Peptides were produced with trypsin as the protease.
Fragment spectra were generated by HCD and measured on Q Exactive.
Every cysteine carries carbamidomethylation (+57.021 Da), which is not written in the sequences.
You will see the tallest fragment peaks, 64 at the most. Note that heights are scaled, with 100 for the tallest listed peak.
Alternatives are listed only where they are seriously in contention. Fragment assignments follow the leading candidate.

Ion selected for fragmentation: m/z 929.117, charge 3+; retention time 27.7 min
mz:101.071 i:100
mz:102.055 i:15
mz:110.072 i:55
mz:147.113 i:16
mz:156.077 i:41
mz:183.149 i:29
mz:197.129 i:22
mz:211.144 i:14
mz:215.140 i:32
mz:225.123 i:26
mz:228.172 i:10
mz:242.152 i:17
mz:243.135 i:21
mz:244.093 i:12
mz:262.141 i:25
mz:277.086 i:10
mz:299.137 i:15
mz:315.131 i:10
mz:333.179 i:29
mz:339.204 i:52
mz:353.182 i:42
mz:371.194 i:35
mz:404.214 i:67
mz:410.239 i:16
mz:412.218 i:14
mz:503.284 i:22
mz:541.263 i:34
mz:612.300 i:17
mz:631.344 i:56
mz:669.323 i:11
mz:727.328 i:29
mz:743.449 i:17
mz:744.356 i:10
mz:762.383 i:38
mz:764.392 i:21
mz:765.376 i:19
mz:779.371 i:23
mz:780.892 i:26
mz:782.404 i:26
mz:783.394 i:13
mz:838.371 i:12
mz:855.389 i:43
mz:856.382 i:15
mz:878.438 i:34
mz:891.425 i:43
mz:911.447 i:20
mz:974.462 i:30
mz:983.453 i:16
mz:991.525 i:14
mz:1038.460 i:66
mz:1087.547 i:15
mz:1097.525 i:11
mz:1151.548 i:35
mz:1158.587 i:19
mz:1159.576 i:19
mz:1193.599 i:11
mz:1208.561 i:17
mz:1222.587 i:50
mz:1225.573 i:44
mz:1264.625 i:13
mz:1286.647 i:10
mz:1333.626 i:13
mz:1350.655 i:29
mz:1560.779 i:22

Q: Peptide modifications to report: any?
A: Yes - oxidation on M17.

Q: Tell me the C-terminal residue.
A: Lysine (K).

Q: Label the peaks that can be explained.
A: y1 at 147.11, y2 at 262.14, y3 at 333.18, y4 at 404.21, y5 at 503.28, y7 at 631.34, y8 at 762.38, y9 at 891.43, y10 at 1038.46, y11 at 1151.55, y12 at 1222.59, y13 at 1350.66, y15 at 1560.78, y15++ at 780.89, b2 at 243.14, b3 at 371.19, b6 at 669.32, b7 at 782.40, b8 at 911.45, b10 at 1097.53, b11 at 1225.57, y10-CH4SO at 974.46, y11-CH4SO at 1087.55, y12-CH4SO at 1158.59, y13-CH4SO at 1286.65, y13-NH3 at 1333.63, b2-H2O at 225.12, b3-H2O at 353.18, b7-H2O at 764.39, b7-NH3 at 765.38, b11-NH3 at 1208.56, a1 at 102.06, a2 at 215.14, int(PL-CO) at 183.15, int(PL) at 211.14, int(LQ) at 242.15, int(DQ) at 244.09, int(M[Oxidation]E) at 277.09, int(PSN) at 299.14, int(ADQ) at 315.13, int(LQP) at 339.20, int(PLQA) at 410.24, int(PSNL) at 412.22, int(PSNLE) at 541.26, int(PSNLEA) at 612.30, imm. Q at 101.07

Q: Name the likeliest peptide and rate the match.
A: ELQPSNLEADQPLQAIM[Oxidation]EMGAVAADK, 99%

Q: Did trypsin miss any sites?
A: It has none.